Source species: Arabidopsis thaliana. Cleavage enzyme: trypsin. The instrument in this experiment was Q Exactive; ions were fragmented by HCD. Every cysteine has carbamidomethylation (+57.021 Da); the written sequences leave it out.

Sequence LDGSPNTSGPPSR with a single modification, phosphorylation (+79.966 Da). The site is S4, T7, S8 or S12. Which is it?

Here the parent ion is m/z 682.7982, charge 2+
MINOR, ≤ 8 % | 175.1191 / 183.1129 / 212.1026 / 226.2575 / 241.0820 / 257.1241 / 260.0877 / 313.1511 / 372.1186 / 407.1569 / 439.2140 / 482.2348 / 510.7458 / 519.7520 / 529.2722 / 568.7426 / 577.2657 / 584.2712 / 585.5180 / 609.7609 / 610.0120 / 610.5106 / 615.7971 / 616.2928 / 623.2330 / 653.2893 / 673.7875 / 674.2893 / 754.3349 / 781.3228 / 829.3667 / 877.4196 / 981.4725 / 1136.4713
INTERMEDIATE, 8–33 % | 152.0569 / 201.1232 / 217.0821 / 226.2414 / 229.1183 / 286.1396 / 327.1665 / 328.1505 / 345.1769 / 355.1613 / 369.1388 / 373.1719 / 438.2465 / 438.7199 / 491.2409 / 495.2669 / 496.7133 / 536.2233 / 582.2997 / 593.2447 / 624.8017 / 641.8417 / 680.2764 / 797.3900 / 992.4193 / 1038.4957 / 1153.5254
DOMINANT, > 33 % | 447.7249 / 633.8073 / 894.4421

The observation of y4 at 536.2233, y5 at 593.2447 and b9 at 829.3667 is consistent with S12 and inconsistent with S8. It is S12, and not T7, that fits y4 at 536.2233, y5 at 593.2447 and y6 at 680.2764. The assignment to S12 agrees with b4 at 373.1719, y9^2 at 496.7133 and y9 at 992.4193, while the assignment to S4 does not. The modified site is S12, giving LDGSPNTSGPPS(+79.97)R.

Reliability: 99%
Ion assignments: y1 175.1191, y4 536.2233, y5 593.2447, y6 680.2764, y7 781.3228, y9 992.4193, y9^2 496.7133, y11 1136.4713, y11^2 568.7426, b2 229.1183, b3 286.1396, b4 373.1719, b6 584.2712, b9 829.3667, y4-H3PO4 438.2465, y5-H3PO4 495.2669, y6-H3PO4 582.2997, y8-H3PO4 797.3900, y9-H3PO4 894.4421, y9-H3PO4^2 447.7249, y10-H3PO4 981.4725, y10-H3PO4^2 491.2409, y11-H3PO4 1038.4957, y11-H3PO4^2 519.7520, y12-H3PO4 1153.5254, y12-H3PO4^2 577.2657, b4-H2O 355.1613, b8-H2O 754.3349, a2 201.1232, a4 345.1769, parent-H3PO4^2 633.8073, parent-H2O^2 673.7875, parent-NH3^2 674.2893, int(PN) 212.1026, int(DGS) 260.0877, int(PNT) 313.1511